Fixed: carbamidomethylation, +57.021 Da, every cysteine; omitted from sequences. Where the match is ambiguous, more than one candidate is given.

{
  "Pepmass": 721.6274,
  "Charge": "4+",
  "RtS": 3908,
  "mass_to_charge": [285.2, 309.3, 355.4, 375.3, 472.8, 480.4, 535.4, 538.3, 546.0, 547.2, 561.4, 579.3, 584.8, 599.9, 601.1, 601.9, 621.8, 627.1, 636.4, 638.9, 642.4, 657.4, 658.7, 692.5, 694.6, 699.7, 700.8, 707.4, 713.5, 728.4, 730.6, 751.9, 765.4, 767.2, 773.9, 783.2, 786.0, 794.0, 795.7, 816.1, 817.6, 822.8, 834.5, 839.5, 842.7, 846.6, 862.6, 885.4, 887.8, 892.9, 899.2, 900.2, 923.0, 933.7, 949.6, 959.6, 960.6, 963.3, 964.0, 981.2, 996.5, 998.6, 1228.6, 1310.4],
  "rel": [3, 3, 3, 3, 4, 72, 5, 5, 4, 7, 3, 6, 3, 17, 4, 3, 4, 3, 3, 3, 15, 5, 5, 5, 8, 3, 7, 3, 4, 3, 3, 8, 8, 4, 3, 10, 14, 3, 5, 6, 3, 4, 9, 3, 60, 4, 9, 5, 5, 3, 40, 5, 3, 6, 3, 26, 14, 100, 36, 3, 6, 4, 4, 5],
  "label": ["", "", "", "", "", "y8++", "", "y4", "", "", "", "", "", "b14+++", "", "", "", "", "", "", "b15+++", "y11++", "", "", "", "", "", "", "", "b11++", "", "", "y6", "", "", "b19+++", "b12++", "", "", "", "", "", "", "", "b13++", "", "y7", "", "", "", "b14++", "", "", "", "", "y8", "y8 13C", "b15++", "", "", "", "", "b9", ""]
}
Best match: YWEIIRDHDVQDILQPPNLVTYR
Confidence in the match: confident
Next best: none in contention
Chemical formula: C132H199N35O38
Calculated monoisotopic mass: 2882.4715 Da
Error: +3.1 ppm
Intensity explained: 63%
Cleavages seen: 9 of 22
Taxon: Trypanosoma brucei
Stretches of unproven order: Y1-D9, V10-Q11, N18-L19, V20-R23

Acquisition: Sample species: Trypanosoma brucei brucei TREU927. The sample: strain: TREU927; material: affinity-purified mitoribosomal small subunit assembly intermediate. Digestion enzyme: trypsin. The instrument used was LTQ Orbitrap Elite. Expect fragment mass errors of up to 0.5 m/z.